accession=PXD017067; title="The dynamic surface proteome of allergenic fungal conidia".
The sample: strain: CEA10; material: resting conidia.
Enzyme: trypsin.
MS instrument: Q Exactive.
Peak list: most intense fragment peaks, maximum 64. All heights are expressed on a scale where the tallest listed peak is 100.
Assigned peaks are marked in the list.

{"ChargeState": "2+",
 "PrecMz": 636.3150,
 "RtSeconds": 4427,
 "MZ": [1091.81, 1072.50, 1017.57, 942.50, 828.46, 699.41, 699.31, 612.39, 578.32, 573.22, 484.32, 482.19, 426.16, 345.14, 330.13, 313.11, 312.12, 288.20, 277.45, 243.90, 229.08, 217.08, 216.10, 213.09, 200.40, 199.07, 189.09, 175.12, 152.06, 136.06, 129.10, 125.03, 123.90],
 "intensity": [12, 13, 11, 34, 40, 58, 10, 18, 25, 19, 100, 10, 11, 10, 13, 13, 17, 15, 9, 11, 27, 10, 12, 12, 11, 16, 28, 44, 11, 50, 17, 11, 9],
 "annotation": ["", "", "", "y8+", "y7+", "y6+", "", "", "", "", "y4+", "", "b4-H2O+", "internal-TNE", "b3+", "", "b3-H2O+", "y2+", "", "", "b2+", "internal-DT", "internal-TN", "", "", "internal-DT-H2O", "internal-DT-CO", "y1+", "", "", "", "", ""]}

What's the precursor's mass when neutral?
Evaluating 2 × (m/z − 1.00728) gives 1270.615 Da.

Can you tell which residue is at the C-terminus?
R (arginine).

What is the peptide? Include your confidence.
[Acetyl]-ADTNESQPVLR [0.99]

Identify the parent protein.
MICOS complex subunit MIC10 (AFUA_1G13195, A4D9K4, Aspergillus fumigatus), residues 2 to 12.

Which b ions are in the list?
b2 and b3.